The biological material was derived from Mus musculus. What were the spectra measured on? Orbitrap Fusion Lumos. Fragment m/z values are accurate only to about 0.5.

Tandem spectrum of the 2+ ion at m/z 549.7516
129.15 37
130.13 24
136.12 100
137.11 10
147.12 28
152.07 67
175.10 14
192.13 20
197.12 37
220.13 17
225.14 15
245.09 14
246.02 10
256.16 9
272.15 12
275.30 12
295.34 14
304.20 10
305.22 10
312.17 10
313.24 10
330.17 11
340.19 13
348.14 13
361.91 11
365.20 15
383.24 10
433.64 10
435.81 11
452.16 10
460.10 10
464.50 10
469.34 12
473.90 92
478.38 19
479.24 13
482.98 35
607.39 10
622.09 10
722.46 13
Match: S[+79.9663]GERGLGSQK
Confidence: 90%
Alternative assignments: SGERGLGS[+79.9663]QK (prob. 10%)
These differ only in where the modification sits.
Molecular formula: C40H72N15O19P
Precursor error: +1.8 ppm
Explained intensity: 20%
Bonds covered: 4 of 9
Precursor neutral mass: 1097.489 Da
Order not fixed by the main ion series: S1-G2, E3-R4, G5-S8
Annotation under the best match:
129.15 37 y1-H2O
130.13 24 n/a
136.12 100 n/a
137.11 10 n/a
147.12 28 y1
152.07 67 n/a
175.10 14 n/a
192.13 20 n/a
197.12 37 a2
220.13 17 n/a
225.14 15 b2
245.09 14 n/a
246.02 10 n/a
256.16 9 b3-H3PO4
272.15 12 n/a
275.30 12 y2
295.34 14 y6 2+
304.20 10 n/a
305.22 10 n/a
312.17 10 n/a
313.24 10 n/a
330.17 11 n/a
340.19 13 n/a
348.14 13 n/a
361.91 11 n/a
365.20 15 n/a
383.24 10 n/a
433.64 10 n/a
435.81 11 n/a
452.16 10 n/a
460.10 10 n/a
464.50 10 n/a
469.34 12 b5-H3PO4
473.90 92 n/a
478.38 19 n/a
479.24 13 n/a
482.98 35 n/a
607.39 10 n/a
622.09 10 n/a
722.46 13 n/a